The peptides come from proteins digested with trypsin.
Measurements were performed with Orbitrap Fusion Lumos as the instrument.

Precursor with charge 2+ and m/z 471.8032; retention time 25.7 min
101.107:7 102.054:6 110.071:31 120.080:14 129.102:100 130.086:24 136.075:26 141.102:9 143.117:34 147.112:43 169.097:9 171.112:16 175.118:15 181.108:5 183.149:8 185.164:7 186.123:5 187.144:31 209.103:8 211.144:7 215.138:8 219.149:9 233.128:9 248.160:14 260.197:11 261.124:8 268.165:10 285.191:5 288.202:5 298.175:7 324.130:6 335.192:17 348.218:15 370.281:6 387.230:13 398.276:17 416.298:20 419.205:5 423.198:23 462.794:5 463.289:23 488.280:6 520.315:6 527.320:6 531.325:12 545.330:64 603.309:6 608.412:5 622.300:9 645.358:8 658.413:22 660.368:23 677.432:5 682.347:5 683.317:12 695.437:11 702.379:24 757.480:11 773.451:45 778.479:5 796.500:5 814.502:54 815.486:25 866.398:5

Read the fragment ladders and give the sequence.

Given a precursor m/z of 471.8032 and a charge of 2+, the neutral mass equals 941.592 Da.

y ions: C-terminus first, starting mass water plus a proton (19.018):
y1 147.112: +128.094 = K
y2 248.160: +101.048 = T
y3 335.192: +87.032 = S
y5 545.330: +210.138 = possibly L/I + P (order not shown)
y6 658.413: +113.083 = L/I
y7 757.480: +99.067 = V
y8 814.502: +57.022 = G
Taking the last y ion from MH+ leaves 128.10 = K

b ions: N-terminus first, starting mass one proton (1.007):
b2 186.123: +185.116 = possibly G + K (order not shown)
b3 285.191: +99.068 = V
b4 398.276: +113.085 = L/I
b6 608.412: +210.136 = possibly L/I + P (order not shown)
b7 695.437: +87.025 = S
b8 796.500: +101.063 = T
Taking water and the last b ion from MH+ leaves 128.09 = K

These steps get as far as KGVL<210.136>STK, leaving the gaps open. Any L could be I.

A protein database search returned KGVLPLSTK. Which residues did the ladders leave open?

The gap of 210.136 is PL, calculated 210.137.
The peptide's calculated mass is 941.591 Da.

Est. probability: 99%
Identified fragments:
m/z 101.107: a1+
m/z 129.102: y1-H2O+
m/z 130.086: y1-NH3+
m/z 147.112: y1+
m/z 169.097: b2-NH3+
m/z 186.123: b2+
m/z 248.160: y2+
m/z 268.165: b3-NH3+
m/z 285.191: b3+
m/z 298.175: internal-PLS
m/z 335.192: y3+
m/z 370.281: a4+
m/z 398.276: b4+
m/z 462.794: parent-H2O++
m/z 463.289: parent-NH3++
m/z 527.320: y5-H2O+
m/z 545.330: y5+
m/z 608.412: b6+
m/z 658.413: y6+
m/z 677.432: b7-H2O+
m/z 695.437: b7+
m/z 757.480: y7+
m/z 778.479: b8-H2O+
m/z 796.500: b8+
m/z 814.502: y8+